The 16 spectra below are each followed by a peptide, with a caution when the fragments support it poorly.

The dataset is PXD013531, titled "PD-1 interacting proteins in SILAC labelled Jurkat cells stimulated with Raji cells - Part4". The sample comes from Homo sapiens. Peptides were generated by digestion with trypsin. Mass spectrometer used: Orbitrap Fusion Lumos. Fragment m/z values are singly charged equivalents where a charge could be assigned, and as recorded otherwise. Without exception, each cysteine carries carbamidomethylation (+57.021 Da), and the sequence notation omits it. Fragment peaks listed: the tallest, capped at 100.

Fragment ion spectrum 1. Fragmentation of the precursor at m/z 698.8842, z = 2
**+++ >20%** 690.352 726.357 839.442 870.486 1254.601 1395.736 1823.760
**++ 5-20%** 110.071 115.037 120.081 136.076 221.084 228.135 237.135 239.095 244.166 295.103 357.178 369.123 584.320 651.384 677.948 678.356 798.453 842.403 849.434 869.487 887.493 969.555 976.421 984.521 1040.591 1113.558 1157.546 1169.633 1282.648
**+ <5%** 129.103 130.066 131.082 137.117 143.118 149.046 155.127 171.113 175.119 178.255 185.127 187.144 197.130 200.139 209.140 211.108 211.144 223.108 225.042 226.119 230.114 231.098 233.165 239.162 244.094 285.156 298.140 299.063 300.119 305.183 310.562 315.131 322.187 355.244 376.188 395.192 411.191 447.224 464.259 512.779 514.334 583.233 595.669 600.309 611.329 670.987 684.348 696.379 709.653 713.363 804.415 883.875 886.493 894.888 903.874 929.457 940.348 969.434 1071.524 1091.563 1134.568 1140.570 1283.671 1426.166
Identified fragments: {"y1": 155.127, "y3": 355.244, "y7": 870.486, "y8": 969.555, "y9": 1040.591, "y10": 1169.633, "y11": 1283.671, "b2": 228.135, "b3": 357.178, "y1-H2O": 137.117, "b2-NH3": 211.108, "b4-NH3": 411.191, "a2": 200.139}
Peptide: INEAVECLLSLK(+8), probability 0.90
Calculated mass: 1395.7523 Da | Precursor error: +1.1 ppm | Source protein: Bifunctional glutamate/proline--tRNA ligase (EPRS1, P07814)

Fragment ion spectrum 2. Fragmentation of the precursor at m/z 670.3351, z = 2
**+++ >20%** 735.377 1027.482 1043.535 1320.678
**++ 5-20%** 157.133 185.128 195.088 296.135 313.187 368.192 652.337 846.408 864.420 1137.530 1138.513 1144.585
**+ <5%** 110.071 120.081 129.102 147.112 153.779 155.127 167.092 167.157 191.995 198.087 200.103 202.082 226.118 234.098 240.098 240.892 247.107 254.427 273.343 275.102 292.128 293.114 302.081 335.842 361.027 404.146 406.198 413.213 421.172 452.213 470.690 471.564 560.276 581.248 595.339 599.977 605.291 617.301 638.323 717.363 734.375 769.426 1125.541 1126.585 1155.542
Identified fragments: {"y1": 155.127, "y3": 413.213, "y5": 638.323, "y6": 735.377, "y6++": 368.192, "y7": 864.420, "y8": 1027.482, "y9": 1155.542, "b2": 185.128, "b3": 313.187, "b5": 605.291, "y6-H2O": 717.363, "y7-H2O": 846.408, "y9-H2O": 1137.530, "y9-NH3": 1138.513, "a2": 157.133, "internal AQ": 200.103, "internal PQ": 226.118, "internal YE-H2O": 275.102, "internal QY": 292.128, "internal YE": 293.114, "internal QYE": 421.172, "internal EPPQ": 452.213}
Peptide: LAQYEPPQEEK(+8), probability 0.99
Calculated mass: 1338.6547 Da | Precursor error: +0.7 ppm | Source protein: c-Myc-binding protein (MYCBP, Q99417)

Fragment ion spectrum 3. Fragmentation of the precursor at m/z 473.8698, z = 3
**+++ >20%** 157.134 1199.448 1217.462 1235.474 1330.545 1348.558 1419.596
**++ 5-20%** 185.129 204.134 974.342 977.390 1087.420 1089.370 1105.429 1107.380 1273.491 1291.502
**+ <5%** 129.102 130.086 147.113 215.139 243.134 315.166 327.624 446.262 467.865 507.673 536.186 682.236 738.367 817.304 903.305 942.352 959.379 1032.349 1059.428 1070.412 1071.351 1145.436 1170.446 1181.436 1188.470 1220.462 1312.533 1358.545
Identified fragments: {"y1": 147.113, "y2": 204.134, "y4": 446.262, "y6": 738.367, "y10": 1235.474, "y11": 1348.558, "b2": 185.129, "b6": 682.236, "b8": 974.342, "b9": 1087.420, "b11": 1273.491, "y1-H2O": 129.102, "y1-NH3": 130.086, "y3-H2O": 315.166, "y10-H2O": 1217.462, "y11-H2O": 1330.545, "b10-NH3": 1199.448, "a2": 157.134, "a9": 1059.428, "prec-H2O+++": 467.865, "prec": 1419.596, "internal EL-CO": 215.139, "internal EL": 243.134}
Peptide: ALEESNYELEGK + a calcium ion in place of two protons (+37.947 Da) (site open), probability 0.90
Source protein: Keratin, type I cytoskeletal 10 (KRT10, P13645)

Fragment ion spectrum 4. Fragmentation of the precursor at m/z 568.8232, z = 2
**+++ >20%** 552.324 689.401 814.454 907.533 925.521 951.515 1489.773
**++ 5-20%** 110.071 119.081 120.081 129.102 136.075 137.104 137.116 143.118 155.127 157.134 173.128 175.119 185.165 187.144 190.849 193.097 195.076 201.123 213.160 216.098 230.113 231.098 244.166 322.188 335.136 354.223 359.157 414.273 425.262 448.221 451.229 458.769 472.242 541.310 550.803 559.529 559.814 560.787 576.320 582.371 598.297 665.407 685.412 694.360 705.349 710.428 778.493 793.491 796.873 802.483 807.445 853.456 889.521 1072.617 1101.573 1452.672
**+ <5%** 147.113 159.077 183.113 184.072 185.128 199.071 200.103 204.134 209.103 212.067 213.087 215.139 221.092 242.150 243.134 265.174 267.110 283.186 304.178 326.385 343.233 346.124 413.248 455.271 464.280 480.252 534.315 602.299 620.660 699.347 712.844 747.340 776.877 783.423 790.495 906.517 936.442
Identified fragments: {"y1": 155.127, "y3": 354.223, "y4": 455.271, "y5": 552.324, "y6": 665.407, "y7": 778.493, "y8": 907.533, "b2": 230.113, "b3": 359.157, "b4": 472.242, "b7": 783.423, "y1-H2O": 137.116, "y5-H2O": 534.315, "y8-H2O": 889.521, "b2-NH3": 213.087, "prec-H2O++": 559.814}
Peptide: TQEIIPTQAK(+8), probability 0.95
Calculated mass: 1135.6328 Da | Precursor error: -0.9 ppm | Source protein: Conserved oligomeric Golgi complex subunit 1 (COG1, Q8WTW3)

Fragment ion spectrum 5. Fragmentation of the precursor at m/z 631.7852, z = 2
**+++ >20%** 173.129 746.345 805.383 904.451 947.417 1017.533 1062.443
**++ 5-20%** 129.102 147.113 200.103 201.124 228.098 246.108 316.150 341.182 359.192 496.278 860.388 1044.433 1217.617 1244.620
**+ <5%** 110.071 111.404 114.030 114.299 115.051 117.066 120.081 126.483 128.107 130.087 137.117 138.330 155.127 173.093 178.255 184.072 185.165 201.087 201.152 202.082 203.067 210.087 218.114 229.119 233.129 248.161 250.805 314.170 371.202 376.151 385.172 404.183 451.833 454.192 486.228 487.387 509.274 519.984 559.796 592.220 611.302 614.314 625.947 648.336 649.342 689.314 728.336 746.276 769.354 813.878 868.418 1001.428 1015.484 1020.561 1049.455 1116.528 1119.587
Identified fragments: {"y1": 155.127, "y3": 371.202, "y4": 486.228, "y6": 746.345, "y7": 860.388, "y8": 947.417, "y9": 1062.443, "b2": 201.124, "b3": 316.150, "y1-H2O": 137.117, "y6-H2O": 728.336, "y9-H2O": 1044.433, "b4-H2O": 385.172, "a2": 173.129, "internal SN-H2O": 184.072, "internal SN": 202.082, "internal DS": 203.067, "internal ID": 229.119, "internal PYD": 376.151}
Peptide: SIDSNPYDTDK(+8), probability 0.99
Calculated mass: 1261.5554 Da | Precursor error: +0.4 ppm | Source protein: Vesicle-fusing ATPase (NSF, P46459)

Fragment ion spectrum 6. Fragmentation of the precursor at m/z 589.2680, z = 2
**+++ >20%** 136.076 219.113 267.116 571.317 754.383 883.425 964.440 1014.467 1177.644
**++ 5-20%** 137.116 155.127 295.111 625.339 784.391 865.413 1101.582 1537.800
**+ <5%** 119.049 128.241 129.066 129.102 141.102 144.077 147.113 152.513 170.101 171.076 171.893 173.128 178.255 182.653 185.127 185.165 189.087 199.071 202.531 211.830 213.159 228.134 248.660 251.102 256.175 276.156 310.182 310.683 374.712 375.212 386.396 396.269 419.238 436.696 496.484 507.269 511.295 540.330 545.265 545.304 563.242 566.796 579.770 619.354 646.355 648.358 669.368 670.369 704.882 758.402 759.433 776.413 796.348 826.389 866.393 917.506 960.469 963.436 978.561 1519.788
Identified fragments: {"y1": 155.127, "y3": 396.269, "y4": 511.295, "y5": 625.339, "y6": 754.383, "y7": 883.425, "y8": 1014.467, "b2": 295.111, "y1-H2O": 137.116, "y7-H2O": 865.413, "y7-NH3": 866.393, "a2": 267.116, "Y immonium": 136.076}
Peptide: YMEENDQLK(+8), probability 0.99
Calculated mass: 1176.5212 Da | Precursor error: +0.2 ppm | Source protein: B-cell receptor-associated protein 31 (BCAP31, P51572)

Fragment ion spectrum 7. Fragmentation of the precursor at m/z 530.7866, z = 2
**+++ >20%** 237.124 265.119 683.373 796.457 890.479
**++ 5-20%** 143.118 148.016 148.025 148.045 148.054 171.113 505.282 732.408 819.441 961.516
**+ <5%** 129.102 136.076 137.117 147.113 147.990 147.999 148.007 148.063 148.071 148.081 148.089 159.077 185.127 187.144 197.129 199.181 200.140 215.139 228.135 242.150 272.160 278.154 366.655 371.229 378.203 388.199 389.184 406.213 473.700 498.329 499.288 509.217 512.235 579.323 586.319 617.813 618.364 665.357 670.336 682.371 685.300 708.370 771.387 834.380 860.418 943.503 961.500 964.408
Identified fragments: {"y1": 185.127, "y2": 272.160, "y3": 371.229, "y4": 499.288, "y5": 586.319, "y6": 683.373, "y7": 796.457, "b2": 265.119, "b3": 378.203, "y6-H2O": 665.357, "a2": 237.124, "internal QV-CO": 200.140, "internal QV": 228.135, "Y immonium": 136.076}
Peptide: TYLPSQVSR(+10), probability 0.99
Calculated mass: 1059.5588 Da | Precursor error: -0.2 ppm | Source protein: Coatomer subunit beta' (COPB2, P35606)

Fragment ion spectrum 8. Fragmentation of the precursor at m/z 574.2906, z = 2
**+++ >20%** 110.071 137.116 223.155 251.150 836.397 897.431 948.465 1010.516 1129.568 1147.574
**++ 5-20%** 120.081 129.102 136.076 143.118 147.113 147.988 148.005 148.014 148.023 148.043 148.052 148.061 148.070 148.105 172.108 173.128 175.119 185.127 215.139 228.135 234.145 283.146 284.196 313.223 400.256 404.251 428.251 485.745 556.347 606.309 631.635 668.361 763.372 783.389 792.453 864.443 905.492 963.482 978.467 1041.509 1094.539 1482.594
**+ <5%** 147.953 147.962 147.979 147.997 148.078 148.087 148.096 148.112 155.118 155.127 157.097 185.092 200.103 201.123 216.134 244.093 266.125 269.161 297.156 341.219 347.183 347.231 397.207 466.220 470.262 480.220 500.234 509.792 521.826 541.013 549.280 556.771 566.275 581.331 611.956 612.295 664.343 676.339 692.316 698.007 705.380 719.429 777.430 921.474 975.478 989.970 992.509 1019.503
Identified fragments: {"y1": 185.127, "y2": 284.196, "y5": 581.331, "y6": 668.361, "y7": 783.389, "y8": 897.431, "y9": 1010.516, "b2": 251.150, "b4": 480.220, "y9-H2O": 992.509, "b3-H2O": 347.183, "a2": 223.155, "prec": 1147.574, "internal APEV": 397.207, "H immonium": 110.071}
Peptide: HINDSAPEVR(+10), probability 0.99
Calculated mass: 1146.5657 Da | Precursor error: +0.8 ppm | Source protein: Cytoskeleton-associated protein 5 (CKAP5, Q14008)

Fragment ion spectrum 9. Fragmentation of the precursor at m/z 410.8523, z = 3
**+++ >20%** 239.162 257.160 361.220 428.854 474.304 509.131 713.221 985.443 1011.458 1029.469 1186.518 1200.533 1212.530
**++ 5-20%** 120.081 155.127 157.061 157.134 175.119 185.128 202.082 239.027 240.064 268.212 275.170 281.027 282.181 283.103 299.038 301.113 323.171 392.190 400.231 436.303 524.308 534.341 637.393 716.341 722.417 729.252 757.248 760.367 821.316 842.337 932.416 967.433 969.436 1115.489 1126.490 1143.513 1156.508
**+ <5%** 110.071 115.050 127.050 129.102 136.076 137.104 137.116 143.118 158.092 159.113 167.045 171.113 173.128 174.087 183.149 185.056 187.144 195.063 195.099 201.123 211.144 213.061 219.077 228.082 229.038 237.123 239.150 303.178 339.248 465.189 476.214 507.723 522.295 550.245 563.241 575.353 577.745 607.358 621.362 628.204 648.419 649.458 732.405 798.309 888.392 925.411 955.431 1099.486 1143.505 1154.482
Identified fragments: {"y1": 175.119, "y3": 361.220, "y4": 474.304, "y5": 575.353, "y6": 722.417, "y8": 932.416, "y9": 1029.469, "y10": 1143.513, "b2": 202.082, "b5": 509.131, "b7": 757.248, "y1-NH3": 158.092, "y2-NH3": 257.160, "y9-H2O": 1011.458, "y10-NH3": 1126.490, "b2-NH3": 185.056, "a2": 174.087, "a7": 729.252, "F immonium": 120.081}
Peptide: SNPGDFTLSVR, carrying a calcium ion in place of two protons (+37.947 Da) at an undetermined site, probability 0.90
Source protein: Tyrosine-protein phosphatase non-receptor type 11 (PTPN11, Q06124)

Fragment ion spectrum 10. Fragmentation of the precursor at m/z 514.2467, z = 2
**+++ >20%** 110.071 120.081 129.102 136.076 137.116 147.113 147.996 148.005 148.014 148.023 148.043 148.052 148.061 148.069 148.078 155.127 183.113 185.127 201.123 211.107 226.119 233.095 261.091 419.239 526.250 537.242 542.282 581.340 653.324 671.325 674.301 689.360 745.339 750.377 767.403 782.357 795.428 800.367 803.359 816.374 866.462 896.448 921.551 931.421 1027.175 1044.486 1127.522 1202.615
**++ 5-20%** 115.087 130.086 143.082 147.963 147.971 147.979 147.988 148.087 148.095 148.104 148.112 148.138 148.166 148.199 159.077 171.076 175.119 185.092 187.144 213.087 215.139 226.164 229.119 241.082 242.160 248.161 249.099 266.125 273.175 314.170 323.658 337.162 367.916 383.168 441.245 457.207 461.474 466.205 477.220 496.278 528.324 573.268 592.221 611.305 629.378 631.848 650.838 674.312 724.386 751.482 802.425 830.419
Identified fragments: {"y1": 155.127, "y2": 242.160, "y5": 581.340, "y7": 767.403, "y8": 896.448, "b2": 261.091, "y1-H2O": 137.116, "y7-NH3": 750.377, "a2": 233.095}
Peptide: MEADPELSK(+8), probability 0.70

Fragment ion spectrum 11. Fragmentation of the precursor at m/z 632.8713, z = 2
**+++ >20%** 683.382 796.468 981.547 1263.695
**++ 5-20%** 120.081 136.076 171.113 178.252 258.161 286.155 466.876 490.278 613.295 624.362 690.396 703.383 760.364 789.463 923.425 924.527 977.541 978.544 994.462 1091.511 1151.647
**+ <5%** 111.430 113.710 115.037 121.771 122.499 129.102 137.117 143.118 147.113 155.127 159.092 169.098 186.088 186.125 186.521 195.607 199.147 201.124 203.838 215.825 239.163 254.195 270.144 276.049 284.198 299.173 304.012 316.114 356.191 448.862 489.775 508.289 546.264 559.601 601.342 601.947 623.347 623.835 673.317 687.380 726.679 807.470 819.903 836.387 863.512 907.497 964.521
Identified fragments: {"y1": 155.127, "y2": 254.195, "y6": 683.382, "y7": 796.468, "y8": 924.527, "y9": 981.547, "y11": 1151.647, "b2": 171.113, "b3": 284.198, "y1-H2O": 137.117, "y8-NH3": 907.497, "y9-NH3": 964.521, "a2": 143.118, "prec-NH3++": 624.362, "internal IGQ": 299.173, "internal GIGQ": 356.191}
Peptide: LGIGQLTAQEVK(+8), probability 0.99
Calculated mass: 1263.7278 Da | Precursor error: +0.2 ppm | Source protein: LETM1 domain-containing protein 1 (LETMD1, Q6P1Q0)

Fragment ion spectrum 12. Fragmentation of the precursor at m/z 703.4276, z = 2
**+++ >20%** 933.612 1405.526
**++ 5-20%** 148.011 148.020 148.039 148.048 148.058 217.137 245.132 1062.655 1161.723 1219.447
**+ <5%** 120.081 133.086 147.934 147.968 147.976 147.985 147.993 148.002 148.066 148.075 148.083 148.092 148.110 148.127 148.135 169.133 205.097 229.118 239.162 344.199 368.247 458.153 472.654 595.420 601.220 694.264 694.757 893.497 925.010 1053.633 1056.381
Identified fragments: {"y5": 595.420, "y8": 933.612, "y9": 1062.655, "y10": 1161.723, "b2": 245.132, "b3": 344.199, "a2": 217.137}
Peptide: LMVEPLQAILIR(+10), probability 0.65

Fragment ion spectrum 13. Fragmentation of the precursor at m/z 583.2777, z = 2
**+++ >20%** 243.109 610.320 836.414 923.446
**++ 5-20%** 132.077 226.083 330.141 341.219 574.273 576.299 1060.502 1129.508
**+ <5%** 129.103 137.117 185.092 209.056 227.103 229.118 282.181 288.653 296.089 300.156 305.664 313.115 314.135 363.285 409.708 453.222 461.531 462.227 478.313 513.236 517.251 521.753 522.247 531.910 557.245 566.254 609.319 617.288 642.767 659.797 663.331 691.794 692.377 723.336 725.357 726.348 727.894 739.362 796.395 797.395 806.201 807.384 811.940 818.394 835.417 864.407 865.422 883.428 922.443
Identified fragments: {"y2": 282.181, "y6": 610.320, "y6++": 305.664, "y7": 739.362, "y8": 836.414, "y9": 923.446, "y9++": 462.227, "b2": 243.109, "b3": 330.141, "y8-H2O++": 409.708, "y9-H2O++": 453.222, "y10-H2O++": 517.251, "b2-NH3": 226.083, "b3-NH3": 313.115, "prec-H2O++": 574.273, "internal SP": 185.092, "internal PE": 227.103, "internal SPE": 314.135}
Peptide: NQSPEPSSGPR(+10), probability 0.99
Calculated mass: 1164.5399 Da | Precursor error: +0.8 ppm | Source protein: Raftlin (RFTN1, Q14699)

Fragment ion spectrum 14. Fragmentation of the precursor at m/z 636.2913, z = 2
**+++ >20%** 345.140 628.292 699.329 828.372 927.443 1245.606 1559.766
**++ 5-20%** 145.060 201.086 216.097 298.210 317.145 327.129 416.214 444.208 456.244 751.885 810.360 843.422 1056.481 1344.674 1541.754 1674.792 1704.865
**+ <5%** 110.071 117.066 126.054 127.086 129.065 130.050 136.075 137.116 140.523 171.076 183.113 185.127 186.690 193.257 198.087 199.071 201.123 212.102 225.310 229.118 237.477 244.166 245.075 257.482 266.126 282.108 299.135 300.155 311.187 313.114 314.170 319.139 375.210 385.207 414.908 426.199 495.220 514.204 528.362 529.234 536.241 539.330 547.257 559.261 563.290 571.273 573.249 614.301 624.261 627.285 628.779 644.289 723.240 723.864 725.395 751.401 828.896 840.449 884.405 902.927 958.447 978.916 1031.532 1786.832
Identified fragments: {"y1": 185.127, "y2": 314.170, "y3": 385.207, "y4": 456.244, "y5": 571.273, "y6": 628.292, "y7": 699.329, "y8": 828.372, "y9": 927.443, "y10": 1056.481, "b2": 145.060, "b3": 216.097, "b4": 345.140, "b5": 444.208, "b6": 573.249, "b7": 644.289, "y8-H2O": 810.360, "b3-H2O": 198.087, "b4-H2O": 327.129, "b5-H2O": 426.199, "a2": 117.066, "a4": 317.145, "a5": 416.214, "prec-H2O++": 627.285, "internal GA": 129.065, "internal AE": 201.086, "internal EV-CO": 201.123, "internal EV": 229.118, "internal AEV": 300.155}
Peptide: SGAEVEAGDAAER(+10), probability 0.99
Calculated mass: 1270.5665 Da | Precursor error: +1.2 ppm | Source protein: Ribonucleoprotein PTB-binding 1 (RAVER1, Q8IY67)

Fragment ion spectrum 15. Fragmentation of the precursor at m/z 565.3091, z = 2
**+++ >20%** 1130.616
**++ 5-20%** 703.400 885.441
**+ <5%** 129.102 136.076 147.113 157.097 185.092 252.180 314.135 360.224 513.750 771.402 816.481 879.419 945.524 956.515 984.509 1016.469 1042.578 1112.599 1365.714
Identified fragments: {"y2": 252.180, "y6": 703.400, "y7": 816.481, "y8": 945.524, "y9": 1042.578, "b2": 185.092, "b3": 314.135, "a2": 157.097}
Peptide: SPEIHVTNPK(+8), probability 0.90
Calculated mass: 1128.6019 Da | Precursor error: +1.6 ppm | Source protein: SLAM family member 6 (SLAMF6, Q96DU3)

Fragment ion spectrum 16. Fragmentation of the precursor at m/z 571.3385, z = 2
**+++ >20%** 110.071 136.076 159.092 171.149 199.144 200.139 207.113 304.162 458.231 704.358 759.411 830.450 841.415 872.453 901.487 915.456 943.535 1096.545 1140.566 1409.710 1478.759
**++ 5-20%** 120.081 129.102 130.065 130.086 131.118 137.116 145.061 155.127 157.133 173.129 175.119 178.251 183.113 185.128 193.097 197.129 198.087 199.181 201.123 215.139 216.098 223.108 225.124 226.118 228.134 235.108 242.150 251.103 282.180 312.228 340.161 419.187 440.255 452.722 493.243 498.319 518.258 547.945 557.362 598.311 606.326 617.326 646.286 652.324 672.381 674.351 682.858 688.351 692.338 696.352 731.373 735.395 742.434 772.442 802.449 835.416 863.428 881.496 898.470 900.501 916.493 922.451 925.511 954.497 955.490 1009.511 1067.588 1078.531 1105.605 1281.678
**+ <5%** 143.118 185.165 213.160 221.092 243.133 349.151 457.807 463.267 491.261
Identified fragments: {"y1": 155.127, "y4": 498.319, "y6": 672.381, "y7": 759.411, "y8": 830.450, "y9": 943.535, "b2": 199.144, "b3": 312.228, "y1-H2O": 137.116, "y9-H2O++": 463.267, "a2": 171.149, "F immonium": 120.081}
Peptide: VVLASSSPVFK(+8), probability 0.99
Calculated mass: 1140.6634 Da | Precursor error: -0.8 ppm | Source protein: Kelch-like ECH-associated protein 1 (KEAP1, Q14145)